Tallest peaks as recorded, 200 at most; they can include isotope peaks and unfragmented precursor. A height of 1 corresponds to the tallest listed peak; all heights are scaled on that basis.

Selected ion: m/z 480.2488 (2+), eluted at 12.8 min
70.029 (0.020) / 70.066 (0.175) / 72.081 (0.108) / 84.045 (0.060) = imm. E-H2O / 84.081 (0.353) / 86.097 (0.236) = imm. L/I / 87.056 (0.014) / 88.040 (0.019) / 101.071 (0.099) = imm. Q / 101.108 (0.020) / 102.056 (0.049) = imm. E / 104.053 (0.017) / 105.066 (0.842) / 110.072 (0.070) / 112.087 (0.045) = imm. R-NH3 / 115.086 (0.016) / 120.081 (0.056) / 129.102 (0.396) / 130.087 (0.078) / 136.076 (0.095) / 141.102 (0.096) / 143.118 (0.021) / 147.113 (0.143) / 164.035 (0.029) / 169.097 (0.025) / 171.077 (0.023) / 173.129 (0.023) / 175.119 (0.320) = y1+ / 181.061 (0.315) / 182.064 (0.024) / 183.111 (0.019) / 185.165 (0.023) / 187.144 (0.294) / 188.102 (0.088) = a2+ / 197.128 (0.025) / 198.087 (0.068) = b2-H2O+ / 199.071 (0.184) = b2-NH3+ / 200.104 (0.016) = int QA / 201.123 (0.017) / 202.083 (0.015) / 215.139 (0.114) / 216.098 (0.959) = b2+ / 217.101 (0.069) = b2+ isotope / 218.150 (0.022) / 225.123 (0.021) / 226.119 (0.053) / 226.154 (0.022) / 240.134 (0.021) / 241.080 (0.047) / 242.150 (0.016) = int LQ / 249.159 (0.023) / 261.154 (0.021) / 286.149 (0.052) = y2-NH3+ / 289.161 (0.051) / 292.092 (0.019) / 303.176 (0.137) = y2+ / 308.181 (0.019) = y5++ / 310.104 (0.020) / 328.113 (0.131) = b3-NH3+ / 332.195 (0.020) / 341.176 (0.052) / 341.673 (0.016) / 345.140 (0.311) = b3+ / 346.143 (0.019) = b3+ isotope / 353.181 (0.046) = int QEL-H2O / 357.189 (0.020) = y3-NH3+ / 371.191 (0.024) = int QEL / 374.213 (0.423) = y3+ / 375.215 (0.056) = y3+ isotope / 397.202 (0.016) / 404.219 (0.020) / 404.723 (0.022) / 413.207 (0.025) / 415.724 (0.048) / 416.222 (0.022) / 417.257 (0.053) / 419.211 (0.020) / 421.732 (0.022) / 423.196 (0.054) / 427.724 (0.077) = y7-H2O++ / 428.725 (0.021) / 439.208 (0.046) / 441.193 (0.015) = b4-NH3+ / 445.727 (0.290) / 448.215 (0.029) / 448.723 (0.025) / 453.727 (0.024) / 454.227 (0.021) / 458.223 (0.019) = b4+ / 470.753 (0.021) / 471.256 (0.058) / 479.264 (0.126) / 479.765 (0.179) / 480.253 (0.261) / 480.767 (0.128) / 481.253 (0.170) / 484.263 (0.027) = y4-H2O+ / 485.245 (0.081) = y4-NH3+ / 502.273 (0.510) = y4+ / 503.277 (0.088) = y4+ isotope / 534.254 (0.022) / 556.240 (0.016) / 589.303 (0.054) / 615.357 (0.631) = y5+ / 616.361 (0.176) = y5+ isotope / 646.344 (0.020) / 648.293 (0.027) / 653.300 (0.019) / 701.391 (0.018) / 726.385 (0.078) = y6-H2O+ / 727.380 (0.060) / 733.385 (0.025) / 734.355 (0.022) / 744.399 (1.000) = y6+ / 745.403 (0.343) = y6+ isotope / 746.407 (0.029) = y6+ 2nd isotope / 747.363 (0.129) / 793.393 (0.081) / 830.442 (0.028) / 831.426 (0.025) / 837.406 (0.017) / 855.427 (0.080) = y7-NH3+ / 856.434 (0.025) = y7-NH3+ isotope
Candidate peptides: {"SQELQAQR": "confident, 99%"}
Calculated mass: 958.4832 Da
Error: -0.2 ppm
Bonds covered: 6 of 7
Neutral mass: 958.483 Da
Order taken from the database: S1-Q2
Apparently also in the isolation window: APGFGDNRK [z=2] - y1+ 147.113, b2+ 169.097, b3+ 226.119, y3+ 417.257, y5+ 589.303, y7+ 793.393

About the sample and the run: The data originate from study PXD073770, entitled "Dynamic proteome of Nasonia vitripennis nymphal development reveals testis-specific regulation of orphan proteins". Organism of origin: Nasonia vitripennis. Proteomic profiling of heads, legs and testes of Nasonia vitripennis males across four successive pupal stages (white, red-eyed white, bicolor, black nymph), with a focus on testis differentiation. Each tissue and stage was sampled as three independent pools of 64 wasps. The protease used was trypsin. Spectra were acquired on Q Exactive HF.